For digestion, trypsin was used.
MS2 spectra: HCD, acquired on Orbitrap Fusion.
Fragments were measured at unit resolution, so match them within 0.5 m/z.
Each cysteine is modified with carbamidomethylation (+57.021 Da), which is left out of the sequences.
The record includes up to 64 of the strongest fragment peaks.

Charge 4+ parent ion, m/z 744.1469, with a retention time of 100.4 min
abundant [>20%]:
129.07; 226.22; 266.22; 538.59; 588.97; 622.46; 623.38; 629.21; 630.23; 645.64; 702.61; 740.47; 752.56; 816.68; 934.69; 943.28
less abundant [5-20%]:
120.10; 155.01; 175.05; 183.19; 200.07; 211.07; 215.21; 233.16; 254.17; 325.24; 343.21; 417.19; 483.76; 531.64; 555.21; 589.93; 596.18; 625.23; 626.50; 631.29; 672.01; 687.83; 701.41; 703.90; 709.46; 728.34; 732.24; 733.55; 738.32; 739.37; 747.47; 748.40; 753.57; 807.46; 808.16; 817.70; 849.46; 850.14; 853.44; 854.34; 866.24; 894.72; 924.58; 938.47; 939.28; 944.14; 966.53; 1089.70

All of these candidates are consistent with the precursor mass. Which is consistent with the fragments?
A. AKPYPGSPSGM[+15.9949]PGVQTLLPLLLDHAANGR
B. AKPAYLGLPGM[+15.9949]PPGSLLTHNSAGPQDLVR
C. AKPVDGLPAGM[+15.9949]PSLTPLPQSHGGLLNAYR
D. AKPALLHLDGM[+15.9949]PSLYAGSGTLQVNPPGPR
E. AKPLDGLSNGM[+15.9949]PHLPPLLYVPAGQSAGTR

A
Ion types: b and y; matched: 21 for A, 8 for B, 8 for C, 6 for D and 8 for E.

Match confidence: 98%
Fragment annotation: 175.05 [y_1], 183.19 [b_2-NH3], 200.07 [b_2], 417.19 [y_4], 588.97 [y_11^2+], 622.46 [b_13^2+], 625.23 [y_6], 629.21 [y_18^3+], 645.64 [y_12^2+], 672.01 [b_14^2+], 701.41 [b_7], 740.47 [y_7], 752.56 [y_14^2+], 816.68 [y_15^2+], 853.44 [y_8], 866.24 [y_16^2+], 894.72 [y_17^2+], 943.28 [y_18^2+], 966.53 [y_9], 1089.70 [b_11]